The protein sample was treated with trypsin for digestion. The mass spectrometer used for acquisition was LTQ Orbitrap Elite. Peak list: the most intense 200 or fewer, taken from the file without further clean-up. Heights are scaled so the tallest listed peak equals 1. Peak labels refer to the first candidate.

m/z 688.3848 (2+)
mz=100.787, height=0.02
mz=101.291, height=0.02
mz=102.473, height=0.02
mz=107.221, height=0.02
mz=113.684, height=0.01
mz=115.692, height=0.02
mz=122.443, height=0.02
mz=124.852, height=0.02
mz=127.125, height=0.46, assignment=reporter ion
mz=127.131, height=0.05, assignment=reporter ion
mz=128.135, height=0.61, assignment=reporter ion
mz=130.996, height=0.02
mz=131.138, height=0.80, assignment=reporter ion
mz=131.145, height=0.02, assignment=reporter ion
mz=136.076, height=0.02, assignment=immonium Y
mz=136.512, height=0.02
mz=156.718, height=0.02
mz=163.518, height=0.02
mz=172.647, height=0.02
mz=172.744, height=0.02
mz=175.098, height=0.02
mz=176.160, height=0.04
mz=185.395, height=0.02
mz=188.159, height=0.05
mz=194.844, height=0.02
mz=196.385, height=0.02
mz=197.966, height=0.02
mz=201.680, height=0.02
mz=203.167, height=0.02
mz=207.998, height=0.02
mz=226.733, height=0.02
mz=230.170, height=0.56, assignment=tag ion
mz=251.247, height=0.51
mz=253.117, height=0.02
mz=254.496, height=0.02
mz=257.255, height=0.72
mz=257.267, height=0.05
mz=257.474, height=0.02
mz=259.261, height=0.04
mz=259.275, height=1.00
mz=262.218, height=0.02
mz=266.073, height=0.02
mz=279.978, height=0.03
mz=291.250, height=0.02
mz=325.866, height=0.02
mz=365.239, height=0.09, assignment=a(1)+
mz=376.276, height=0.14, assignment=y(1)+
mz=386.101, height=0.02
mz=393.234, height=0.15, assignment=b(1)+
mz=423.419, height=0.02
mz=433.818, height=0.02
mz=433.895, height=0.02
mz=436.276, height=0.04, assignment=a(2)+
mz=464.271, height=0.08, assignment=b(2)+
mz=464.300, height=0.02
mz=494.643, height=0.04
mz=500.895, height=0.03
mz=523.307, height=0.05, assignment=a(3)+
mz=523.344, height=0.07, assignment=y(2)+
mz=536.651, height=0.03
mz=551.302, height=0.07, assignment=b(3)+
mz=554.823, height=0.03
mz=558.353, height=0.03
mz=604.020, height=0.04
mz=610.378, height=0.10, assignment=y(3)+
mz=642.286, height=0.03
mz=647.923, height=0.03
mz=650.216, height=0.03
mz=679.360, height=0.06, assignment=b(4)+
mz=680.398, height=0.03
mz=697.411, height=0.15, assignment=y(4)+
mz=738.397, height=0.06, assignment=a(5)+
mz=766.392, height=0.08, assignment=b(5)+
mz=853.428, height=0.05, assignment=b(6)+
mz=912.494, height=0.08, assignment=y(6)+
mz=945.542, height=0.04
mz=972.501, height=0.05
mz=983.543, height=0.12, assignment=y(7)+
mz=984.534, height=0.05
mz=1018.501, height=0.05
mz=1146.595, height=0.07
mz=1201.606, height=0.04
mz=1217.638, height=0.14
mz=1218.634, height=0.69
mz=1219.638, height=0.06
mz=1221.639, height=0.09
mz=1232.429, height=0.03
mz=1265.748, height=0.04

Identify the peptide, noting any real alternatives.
{"[TMT6plex]-YASQSSFK[TMT6plex]": "confident, 99%"}

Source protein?
Uncharacterized protein (MGAL_10B054671, A0A8B6E647), residues 513 to 520.